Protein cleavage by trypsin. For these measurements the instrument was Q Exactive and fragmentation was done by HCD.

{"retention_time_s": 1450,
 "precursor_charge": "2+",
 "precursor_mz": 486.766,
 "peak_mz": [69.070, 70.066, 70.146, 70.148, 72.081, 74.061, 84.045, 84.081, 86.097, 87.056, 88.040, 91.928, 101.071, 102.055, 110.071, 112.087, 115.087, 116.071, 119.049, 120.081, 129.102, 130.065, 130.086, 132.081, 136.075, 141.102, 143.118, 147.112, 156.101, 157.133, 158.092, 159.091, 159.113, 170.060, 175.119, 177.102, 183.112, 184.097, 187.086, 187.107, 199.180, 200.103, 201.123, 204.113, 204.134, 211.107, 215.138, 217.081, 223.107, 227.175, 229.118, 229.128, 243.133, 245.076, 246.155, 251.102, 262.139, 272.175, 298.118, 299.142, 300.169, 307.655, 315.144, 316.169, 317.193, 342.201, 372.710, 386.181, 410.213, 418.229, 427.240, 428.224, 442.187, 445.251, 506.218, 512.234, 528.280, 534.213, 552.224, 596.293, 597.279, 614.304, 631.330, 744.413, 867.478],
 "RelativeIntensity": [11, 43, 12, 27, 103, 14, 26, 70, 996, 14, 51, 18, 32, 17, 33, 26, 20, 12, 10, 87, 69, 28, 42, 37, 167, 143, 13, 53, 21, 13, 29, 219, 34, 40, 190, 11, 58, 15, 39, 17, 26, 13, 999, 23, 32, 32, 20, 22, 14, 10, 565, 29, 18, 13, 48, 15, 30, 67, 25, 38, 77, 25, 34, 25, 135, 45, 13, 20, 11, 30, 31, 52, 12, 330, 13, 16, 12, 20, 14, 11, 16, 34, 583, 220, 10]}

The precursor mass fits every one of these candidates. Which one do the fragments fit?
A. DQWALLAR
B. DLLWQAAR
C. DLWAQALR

B, i.e. DLLWQAAR.

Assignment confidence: confident, 99%
Annotation: {"immonium Q-NH3": 84.045, "immonium L/I": 86.097, "a1": 88.040, "immonium Q": 101.071, "immonium R-NH3": 112.087, "y1-NH3": 158.092, "immonium W": 159.091, "y1": 175.119, "int LL-CO": 199.180, "int QA": 200.103, "a2": 201.123, "b2-H2O": 211.107, "int LL": 227.175, "b2": 229.118, "y2-NH3": 229.128, "y2": 246.155, "y3-NH3": 300.169, "y5-NH3^2": 307.655, "int WQ": 315.144, "y5^2": 316.169, "y3": 317.193, "b3": 342.201, "y6^2": 372.710, "int WQA": 386.181, "y4-H2O": 427.240, "y4-NH3": 428.224, "y4": 445.251, "b4": 528.280, "y5-NH3": 614.304, "y5": 631.330, "y6": 744.413}